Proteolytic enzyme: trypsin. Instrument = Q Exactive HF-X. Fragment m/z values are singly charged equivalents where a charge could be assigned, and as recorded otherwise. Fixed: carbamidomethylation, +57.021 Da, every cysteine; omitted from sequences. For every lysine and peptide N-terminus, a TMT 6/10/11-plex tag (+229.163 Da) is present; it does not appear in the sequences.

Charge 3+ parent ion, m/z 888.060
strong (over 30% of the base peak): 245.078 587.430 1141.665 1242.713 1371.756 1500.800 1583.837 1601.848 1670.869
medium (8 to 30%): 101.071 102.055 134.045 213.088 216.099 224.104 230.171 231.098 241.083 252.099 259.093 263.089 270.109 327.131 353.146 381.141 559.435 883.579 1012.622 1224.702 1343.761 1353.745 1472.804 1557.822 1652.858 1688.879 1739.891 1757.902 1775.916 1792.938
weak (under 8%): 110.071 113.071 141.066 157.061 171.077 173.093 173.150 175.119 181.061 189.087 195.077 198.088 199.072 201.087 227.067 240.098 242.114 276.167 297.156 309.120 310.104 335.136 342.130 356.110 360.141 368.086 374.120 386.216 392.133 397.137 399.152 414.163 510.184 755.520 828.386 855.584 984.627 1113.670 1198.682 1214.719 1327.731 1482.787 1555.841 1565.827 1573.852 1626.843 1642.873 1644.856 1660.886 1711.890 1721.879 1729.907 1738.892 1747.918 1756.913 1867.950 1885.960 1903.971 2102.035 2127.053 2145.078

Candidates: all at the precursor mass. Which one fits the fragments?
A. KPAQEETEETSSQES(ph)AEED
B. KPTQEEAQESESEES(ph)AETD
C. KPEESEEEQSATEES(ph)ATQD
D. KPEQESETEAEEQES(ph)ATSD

Candidate A: KPAQEETEETSSQES(ph)AEED. In terms of matched b and y ions, the counts are 15 for A, 3 for B, 2 for C and 2 for D.

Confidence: 95%
Peak annotations: imm. Q (101.071), imm. E (102.055), y1 (134.045), int. TS-H2O (171.077), int. AE-CO (173.093), int. TS (189.087), int. SQ-H2O (198.088), int. AE (201.087), int. ET-H2O (213.088), int. SQ (216.099), tag ion (230.171), int. ET (231.098), int. EE-H2O (241.083), y2-H2O (245.078), int. EE (259.093), y2 (263.089), int. PAQ (297.156), int. EET-H2O (342.130), int. EET (360.141), int. ES(ph)A (368.086), y3-H2O (374.120), y3 (392.133), a1 (559.435), b1 (587.430), b3 (755.520), a4 (855.584), b4 (883.579), a5 (984.627), b5 (1012.622), a6 (1113.670), b6 (1141.665), a7 (1214.719), b7-H2O (1224.702), b7 (1242.713), a8 (1343.761), b8-H2O (1353.745), b8 (1371.756), a9 (1472.804), b9-H2O (1482.787), b9 (1500.800), a10 (1573.852), b10-H2O (1583.837), b10 (1601.848), a11 (1660.886), b11-H2O (1670.869), b11 (1688.879), a12 (1747.918), b12-H2O (1757.902), b12 (1775.916), b13-H2O (1885.960), b13 (1903.971), b15-H3PO4 (2102.035)